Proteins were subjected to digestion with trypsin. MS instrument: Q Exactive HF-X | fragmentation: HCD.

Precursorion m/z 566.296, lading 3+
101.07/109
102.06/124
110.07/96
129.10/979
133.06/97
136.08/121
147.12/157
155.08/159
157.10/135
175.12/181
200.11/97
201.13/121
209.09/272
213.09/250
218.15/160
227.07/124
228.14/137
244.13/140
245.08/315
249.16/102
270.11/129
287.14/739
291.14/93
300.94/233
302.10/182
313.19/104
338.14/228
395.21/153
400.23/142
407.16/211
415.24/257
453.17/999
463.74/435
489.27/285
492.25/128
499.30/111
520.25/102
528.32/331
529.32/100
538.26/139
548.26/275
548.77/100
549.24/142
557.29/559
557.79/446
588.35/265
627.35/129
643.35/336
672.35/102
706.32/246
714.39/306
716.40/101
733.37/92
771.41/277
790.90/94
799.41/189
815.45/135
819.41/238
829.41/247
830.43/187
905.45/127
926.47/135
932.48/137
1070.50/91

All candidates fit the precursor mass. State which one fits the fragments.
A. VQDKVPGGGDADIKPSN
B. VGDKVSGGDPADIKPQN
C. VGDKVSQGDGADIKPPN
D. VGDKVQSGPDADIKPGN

Answer: D
The b and y ions that match come to 2 for A, 7 for B, 10 for C and 15 for D.

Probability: 99%
What each peak is:
  101.07 imm Q
  129.10 a2
  133.06 y1
  157.10 b2
  244.13 a3
  270.11 y3-NH3
  287.14 y3
  302.10 int DAD
  400.23 b4
  415.24 y4
  463.74 y9^2
  492.25 b10^2
  499.30 b5
  528.32 y5
  627.35 b6
  643.35 y6
  714.39 b7
  771.41 b8
  790.90 y16-NH3^2
  799.41 y16^2
  829.41 y8
  926.47 y9